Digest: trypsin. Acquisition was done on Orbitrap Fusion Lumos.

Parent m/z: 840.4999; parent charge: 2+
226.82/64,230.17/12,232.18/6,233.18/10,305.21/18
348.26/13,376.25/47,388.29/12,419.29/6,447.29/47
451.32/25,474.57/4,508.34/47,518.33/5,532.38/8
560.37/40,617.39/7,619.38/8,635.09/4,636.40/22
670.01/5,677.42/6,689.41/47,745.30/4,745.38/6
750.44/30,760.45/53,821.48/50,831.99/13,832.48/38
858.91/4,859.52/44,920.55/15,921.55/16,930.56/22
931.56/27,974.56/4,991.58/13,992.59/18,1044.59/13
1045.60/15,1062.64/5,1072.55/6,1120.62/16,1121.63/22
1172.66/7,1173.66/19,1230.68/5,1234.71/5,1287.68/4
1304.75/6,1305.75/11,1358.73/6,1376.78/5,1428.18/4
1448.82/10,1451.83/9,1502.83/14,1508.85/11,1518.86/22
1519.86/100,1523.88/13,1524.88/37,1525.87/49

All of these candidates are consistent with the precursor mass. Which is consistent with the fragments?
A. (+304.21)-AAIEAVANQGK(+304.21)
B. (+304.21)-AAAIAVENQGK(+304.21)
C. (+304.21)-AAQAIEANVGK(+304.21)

Answer: A
Ion types: b and y; matched: 18 for A, 11 for B and 7 for C.

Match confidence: 99%
Fragment assignments: 305.21 intact tag, 348.26 a1, 376.25 b1, 419.29 a2, 447.29 b2, 451.32 y1, 508.34 y2, 532.38 a3, 560.37 b3, 619.38 y3-17, 636.40 y3, 689.41 b4, 750.44 y4, 760.45 b5, 821.48 y5, 831.99 p-17^2, 859.52 b6, 920.55 y6, 921.55 y6 M+1, 930.56 b7, 974.56 y7-17, 991.58 y7, 1044.59 b8, 1045.60 b8 M+1, 1120.62 y8, 1172.66 b9, 1304.75 y10